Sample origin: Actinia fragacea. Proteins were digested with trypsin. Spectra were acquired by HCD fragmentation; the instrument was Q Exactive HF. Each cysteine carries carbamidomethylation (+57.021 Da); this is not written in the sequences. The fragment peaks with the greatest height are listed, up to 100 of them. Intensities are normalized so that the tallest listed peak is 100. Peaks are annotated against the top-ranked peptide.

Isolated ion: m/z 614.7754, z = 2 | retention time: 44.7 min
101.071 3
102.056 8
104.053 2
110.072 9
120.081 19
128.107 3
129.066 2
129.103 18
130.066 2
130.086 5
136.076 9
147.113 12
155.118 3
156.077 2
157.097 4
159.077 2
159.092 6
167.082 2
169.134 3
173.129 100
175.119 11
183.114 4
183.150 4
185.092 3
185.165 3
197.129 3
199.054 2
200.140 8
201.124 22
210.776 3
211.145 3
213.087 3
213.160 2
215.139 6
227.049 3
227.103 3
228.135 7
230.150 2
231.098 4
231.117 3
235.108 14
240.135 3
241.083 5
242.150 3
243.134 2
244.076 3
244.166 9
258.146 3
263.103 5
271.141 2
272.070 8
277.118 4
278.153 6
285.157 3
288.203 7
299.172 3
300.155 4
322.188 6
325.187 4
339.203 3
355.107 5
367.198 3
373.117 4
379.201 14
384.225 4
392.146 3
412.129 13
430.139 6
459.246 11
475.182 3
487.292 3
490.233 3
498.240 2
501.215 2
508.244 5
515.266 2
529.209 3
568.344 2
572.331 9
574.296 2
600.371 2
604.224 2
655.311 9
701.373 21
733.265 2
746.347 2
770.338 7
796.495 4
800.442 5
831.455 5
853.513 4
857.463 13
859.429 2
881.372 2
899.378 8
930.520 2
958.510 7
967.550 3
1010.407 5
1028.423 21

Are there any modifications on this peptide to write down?
None to report.

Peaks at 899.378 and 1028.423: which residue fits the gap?
Observed difference: 129.045. Matching residue: glutamate (E). Residue mass: 129.043.

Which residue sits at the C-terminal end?
K = lysine.

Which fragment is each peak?
147.11 y1 +K, 278.15 y2 +M, 379.20 y3 +T, 508.24 y4 +E, 655.31 y5 +F, 770.34 y6 +D, 899.38 y7 +E, 1028.42 y8 +E, 201.12 b2 +SI, 129.10 y1-H2O, 130.09 y1-NH3, 490.23 y4-H2O, 881.37 y7-H2O, 1010.41 y8-H2O, 183.11 b2-H2O, 173.13 a2, 392.15 EDF internal, 102.06 immonium E, 104.05 immonium M, 120.08 immonium F

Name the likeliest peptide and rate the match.
SIEEDFETMK (0.99)

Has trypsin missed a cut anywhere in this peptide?
It has none.

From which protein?
60S ribosomal protein L3-like (LOC116289539, A0A6P8HIE7, Actinia tenebrosa), residues 145 to 154.

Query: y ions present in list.
y1, y2, y3, y4, y5, y6, y7 and y8.

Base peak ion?
m/z 173.129, ion a2, the first 2 residues (SI), charge 1+, minus CO.